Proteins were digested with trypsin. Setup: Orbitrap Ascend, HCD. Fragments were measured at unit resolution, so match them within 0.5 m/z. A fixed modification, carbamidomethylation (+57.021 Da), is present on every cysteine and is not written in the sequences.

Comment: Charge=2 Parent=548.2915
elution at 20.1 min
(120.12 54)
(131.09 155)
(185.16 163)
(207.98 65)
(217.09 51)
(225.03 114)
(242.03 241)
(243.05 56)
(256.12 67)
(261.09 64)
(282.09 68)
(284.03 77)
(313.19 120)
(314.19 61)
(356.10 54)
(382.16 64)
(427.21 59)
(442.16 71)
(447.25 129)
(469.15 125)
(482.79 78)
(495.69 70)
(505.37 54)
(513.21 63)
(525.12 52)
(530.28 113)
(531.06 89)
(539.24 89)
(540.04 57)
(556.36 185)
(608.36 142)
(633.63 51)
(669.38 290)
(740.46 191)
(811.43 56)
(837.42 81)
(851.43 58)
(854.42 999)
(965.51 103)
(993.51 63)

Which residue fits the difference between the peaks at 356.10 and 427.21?
Gap 71.11: alanine (A), residue mass 71.04.

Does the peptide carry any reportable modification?
Yes, it has a heavy SILAC label on R9.

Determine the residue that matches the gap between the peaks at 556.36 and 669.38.
The peaks are 113.02 apart, matching leucine or isoleucine (L/I) with residue mass 113.08.

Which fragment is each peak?
185.16  y1 +R[+10.0083]
313.19  y2 +Q
442.16  y3 +E
556.36  y4 +N
669.38  y5 +L
740.46  y6 +A
854.42  y7 +N
242.03  b2 +LQ
356.10  b3 +N
427.21  b4 +A
837.42  y7-NH3
965.51  y8-NH3
482.79  y8-H2O++
225.03  b2-NH3

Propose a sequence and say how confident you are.
LQNALNEQR[+10.0083]
P(correct): 99%
Other contenders: n/a

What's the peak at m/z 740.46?
Identity of m/z 740.46: y6 - the last 6 residues (ALNEQR), charge 1+.

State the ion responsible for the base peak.
You are looking at y7 at m/z 854.42, which corresponds to the last 7 residues (NALNEQR), charge 1+.

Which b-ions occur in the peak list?
b2, b3 and b4.

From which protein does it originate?
Nuclear mitotic apparatus protein 1 (NUMA1, Q14980), residues 1034 to 1042.